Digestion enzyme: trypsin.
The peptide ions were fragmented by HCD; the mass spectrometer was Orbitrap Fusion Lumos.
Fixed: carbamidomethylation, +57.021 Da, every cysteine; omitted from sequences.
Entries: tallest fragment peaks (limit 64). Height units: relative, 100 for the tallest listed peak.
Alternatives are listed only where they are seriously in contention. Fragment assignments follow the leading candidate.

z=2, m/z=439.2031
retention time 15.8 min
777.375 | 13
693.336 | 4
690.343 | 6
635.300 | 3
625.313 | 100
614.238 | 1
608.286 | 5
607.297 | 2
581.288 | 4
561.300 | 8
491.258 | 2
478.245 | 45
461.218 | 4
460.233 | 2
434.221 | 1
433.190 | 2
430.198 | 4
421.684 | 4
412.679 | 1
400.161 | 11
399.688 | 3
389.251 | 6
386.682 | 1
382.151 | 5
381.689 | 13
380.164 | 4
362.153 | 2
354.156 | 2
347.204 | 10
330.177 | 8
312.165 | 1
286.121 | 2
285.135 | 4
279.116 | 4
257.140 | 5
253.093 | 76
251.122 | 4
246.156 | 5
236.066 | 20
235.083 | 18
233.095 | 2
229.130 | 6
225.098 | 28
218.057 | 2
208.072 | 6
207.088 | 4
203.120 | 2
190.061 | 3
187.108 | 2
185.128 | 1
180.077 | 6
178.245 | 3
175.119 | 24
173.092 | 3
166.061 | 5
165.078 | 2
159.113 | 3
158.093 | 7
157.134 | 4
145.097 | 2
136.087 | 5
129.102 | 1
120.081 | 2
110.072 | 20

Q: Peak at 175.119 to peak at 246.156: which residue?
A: The gap comes to 71.037. The residue that fits is alanine (A), residue mass 71.037.

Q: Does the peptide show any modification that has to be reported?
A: Nope.

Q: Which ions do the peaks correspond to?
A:
175.119,y1
246.156,y2
347.204,y3
478.245,y4
625.313,y5
381.689,y6^2
253.093,b2
400.161,b3
158.093,y1-NH3
229.130,y2-NH3
330.177,y3-NH3
460.233,y4-H2O
461.218,y4-NH3
607.297,y5-H2O
608.286,y5-NH3
235.083,b2-H2O
382.151,b3-H2O
614.238,b5-H2O
225.098,a2
430.198,p-H2O^2
145.097,internal TA-CO
173.092,internal TA
233.095,internal MT
251.122,internal FM-CO
257.140,internal HF-CO
279.116,internal FM
285.135,internal HF
362.153,internal FMT-H2O
380.164,internal FMT
110.072,imm. H
120.081,imm. F

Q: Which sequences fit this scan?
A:
1) DHFMTAR (very high)
Probable co-eluting peptide: VSEGDTLR, 2+, precursor 438.72. Ions: b2 187.108, y3 389.251, y5 561.300, y6 690.343, y7 777.375